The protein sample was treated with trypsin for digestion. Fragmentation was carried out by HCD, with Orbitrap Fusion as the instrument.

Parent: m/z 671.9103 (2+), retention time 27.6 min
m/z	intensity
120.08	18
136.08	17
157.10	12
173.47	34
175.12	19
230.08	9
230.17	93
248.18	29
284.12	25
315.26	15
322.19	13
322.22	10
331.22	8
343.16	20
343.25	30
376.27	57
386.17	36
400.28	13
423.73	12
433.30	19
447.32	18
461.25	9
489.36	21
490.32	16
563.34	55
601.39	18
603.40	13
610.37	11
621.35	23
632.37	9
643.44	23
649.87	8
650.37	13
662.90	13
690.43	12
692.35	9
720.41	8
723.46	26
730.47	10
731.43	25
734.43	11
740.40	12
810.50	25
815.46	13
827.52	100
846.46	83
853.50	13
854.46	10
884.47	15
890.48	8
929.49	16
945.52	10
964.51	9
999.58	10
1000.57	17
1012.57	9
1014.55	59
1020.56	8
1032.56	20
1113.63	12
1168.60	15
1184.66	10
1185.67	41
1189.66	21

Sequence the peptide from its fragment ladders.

Neutral precursor mass: 1341.806 Da, from m/z 671.9103 at charge 2+.

y series (read from the C-terminus; start 19.018, water plus a proton):
y1 376.27: +357.25 = K(+229.16)
y3 603.40: +227.13 = a gap that may be A + R, or L/I + N, or Q + V (this step gives no order)
y4 690.43: +87.03 = S
y6 1000.57: +310.14 = a gap that may be F + Y (this step gives no order)
Delta mass, final y ion to intact peptide (MH+): 342.24 = L/I with the terminal +229.16

b ladder (N-terminus first), start = proton (1.007):
b1 343.25: +342.24 = L/I with the terminal +229.16
b2 490.32: +147.07 = F
b ion 853.50: +363.18 = a gap, not read here
Step from the last b ion to MH+ less water: 471.30 = a gap that may be K(+229.16) + N (this step gives no order)

From b 490.32, y 690.43 and the neutral mass: 163.07 = Y
From b 853.50, y 603.40 and the neutral mass: 113.08 = L/I
From b 853.50, y 376.27 and the neutral mass: 114.05 = N

The spectrum is assigned to (tmt)-IFYSLNK(tmt), calculated mass 1341.806 Da. Note that the steps do not separate L from I.

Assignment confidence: 0.99
Matched peaks:
- 230.17: cleaved tag
- 376.27: y1
- 343.25: b1
- 120.08: imm F
- 1000.57: y6
- 136.08: imm Y
- 490.32: b2
- 315.26: a1
- 853.50: b5
- 662.90: precursor-18^2+
- 603.40: y3
- 690.43: y4